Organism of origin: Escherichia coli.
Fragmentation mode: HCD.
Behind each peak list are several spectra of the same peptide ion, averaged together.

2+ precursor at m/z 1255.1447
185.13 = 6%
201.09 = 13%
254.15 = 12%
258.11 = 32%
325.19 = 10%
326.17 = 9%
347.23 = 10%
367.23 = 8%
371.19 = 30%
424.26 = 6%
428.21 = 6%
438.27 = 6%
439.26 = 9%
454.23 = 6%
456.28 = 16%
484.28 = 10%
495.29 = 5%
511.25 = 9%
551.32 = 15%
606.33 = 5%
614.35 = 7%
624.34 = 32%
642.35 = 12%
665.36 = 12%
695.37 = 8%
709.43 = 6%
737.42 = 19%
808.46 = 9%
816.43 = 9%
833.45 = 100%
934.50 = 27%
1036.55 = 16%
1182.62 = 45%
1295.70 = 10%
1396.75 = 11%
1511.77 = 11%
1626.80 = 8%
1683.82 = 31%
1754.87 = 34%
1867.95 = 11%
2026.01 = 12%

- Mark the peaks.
  347.23 y3 +TVK
551.32 y5 +GF
665.36 y6 +N
833.45 y8 +PA
934.50 y9 +T
1182.62 y11 +FT
1295.70 y12 +I
1396.75 y13 +T
1511.77 y14 +D
1626.80 y15 +D
1683.82 y16 +G
1754.87 y17 +A
1867.95 y18 +I
2026.01 y20 +GT
201.09 b2 +AE
258.11 b3 +G
371.19 b4 +I
484.28 b5 +L
642.35 b7 +GT
816.43 y8-NH3
624.34 b7-H2O
737.42 b8-H2O
808.46 b9-H2O
456.28 a5
614.35 a7
185.13 int(IA)

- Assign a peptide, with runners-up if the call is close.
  {"AEGILGTIAGDDTIFTTPANGFTVK": "99%"}